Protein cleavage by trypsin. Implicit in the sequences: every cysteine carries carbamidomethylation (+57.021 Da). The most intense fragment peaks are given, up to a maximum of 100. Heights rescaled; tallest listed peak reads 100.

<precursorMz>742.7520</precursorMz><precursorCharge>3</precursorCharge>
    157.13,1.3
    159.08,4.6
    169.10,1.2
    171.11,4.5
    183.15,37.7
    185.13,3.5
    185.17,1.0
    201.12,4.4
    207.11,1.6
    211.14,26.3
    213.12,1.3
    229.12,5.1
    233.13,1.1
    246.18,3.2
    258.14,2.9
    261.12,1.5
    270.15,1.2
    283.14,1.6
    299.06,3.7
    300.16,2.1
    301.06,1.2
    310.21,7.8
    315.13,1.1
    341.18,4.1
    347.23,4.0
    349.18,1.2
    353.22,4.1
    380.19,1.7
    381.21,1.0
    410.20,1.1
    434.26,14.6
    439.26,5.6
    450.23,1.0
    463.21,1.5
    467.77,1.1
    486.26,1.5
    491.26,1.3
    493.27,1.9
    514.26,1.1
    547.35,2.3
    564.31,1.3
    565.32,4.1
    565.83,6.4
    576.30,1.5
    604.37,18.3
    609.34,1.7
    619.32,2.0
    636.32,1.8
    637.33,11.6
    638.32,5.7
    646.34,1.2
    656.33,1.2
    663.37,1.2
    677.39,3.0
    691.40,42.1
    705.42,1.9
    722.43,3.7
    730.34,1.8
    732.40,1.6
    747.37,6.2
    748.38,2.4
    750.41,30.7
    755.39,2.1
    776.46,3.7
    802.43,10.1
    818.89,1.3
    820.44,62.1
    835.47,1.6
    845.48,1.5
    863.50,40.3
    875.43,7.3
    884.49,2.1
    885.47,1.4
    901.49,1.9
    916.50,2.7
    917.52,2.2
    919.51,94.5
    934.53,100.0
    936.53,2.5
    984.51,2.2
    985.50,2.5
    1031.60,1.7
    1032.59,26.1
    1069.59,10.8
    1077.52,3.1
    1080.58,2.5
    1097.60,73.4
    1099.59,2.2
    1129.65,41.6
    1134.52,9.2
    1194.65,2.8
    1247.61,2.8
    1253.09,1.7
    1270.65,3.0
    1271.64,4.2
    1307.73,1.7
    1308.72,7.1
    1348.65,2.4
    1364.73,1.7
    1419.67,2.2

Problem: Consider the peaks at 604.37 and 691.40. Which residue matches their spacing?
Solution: Delta = 87.03; match: serine (S) (residue mass 87.03).

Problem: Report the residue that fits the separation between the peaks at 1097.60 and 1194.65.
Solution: The distance between the peaks is 97.05, which fits the residue mass of proline (P), 97.05.

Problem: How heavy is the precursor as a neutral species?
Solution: 2225.234 Da = 3 × (m/z − 1.00728).

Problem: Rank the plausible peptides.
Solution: SAVIEHLLAYPIVESGISTVK, probability 0.99

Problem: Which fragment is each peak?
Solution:
246.18,y2
347.23,y3
434.26,y4
547.35,y5
604.37,y6
691.40,y7
820.44,y8
919.51,y9
1032.59,y10
1129.65,y11
565.32,y11²⁺
159.08,b2
258.14,b3
637.33,b6
750.41,b7
863.50,b8
934.53,b9
467.77,b9²⁺
1097.60,b10
1194.65,b11
1307.73,b12
802.43,y8-H2O
901.49,y9-H2O
353.22,b4-H2O
619.32,b6-H2O
732.40,b7-H2O
845.48,b8-H2O
609.34,a6
157.13,LA-CO internal
171.11,AV internal
183.15,PI-CO internal
185.13,LA internal
201.12,IS internal
211.14,PI internal
229.12,VE internal
233.13,YP-CO internal
261.12,YP internal
310.21,PIV internal
380.19,IEH internal
439.26,PIVE internal
493.27,IEHL internal

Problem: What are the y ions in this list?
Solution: y2, y3, y4, y5, y6, y7, y8, y9, y10 and y11.

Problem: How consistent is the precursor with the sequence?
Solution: We calculate m/z 742.7509, so the error is +1.5 ppm.

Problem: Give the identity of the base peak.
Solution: m/z 934.53 is due to b9, that is, the first 9 residues (SAVIEHLLA), charge 1+.

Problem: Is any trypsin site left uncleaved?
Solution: No, none.